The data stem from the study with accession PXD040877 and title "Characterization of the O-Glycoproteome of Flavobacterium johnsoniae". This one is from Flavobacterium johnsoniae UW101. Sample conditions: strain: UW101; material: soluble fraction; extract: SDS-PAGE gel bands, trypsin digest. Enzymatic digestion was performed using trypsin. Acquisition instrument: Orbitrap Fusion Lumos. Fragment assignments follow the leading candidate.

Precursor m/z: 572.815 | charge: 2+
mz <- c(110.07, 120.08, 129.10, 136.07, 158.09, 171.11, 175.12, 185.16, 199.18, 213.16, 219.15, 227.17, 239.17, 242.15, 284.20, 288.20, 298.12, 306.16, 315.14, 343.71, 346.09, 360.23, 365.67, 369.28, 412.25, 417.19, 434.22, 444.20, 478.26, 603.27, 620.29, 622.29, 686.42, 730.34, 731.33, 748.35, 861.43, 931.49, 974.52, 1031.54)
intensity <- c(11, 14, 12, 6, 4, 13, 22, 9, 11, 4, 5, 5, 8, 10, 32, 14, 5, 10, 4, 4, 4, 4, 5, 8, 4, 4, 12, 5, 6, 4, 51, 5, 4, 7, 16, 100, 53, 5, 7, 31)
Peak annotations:
175.12	y1 +R
306.16	y2 +M
434.22	y3 +Q
620.29	y4 +W
748.35	y5 +Q
861.43	y6 +I
974.52	y7 +L
1031.54	y8 +G
171.11	b2 +LG
284.20	b3 +L
158.09	y1-NH3
417.19	y3-NH3
603.27	y4-NH3
731.33	y5-NH3
199.18	LI-CO internal
227.17	LI internal
242.15	IQ internal
315.14	QW internal
412.25	GLIQ internal
Shortlist:
#1 LGLIQWQMR (confidence 0.99)
Modifications: none
Calculated mass: 1143.6223 Da
Explained intensity: 73%
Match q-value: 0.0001
Source protein: Nitrilase/cyanide hydratase and apolipoprotein N-acyltransferase (Fjoh_0869, A5FLL0)
Residues: 240-248
Observed mass: 1143.615 Da
Order not fixed by the main ion series: none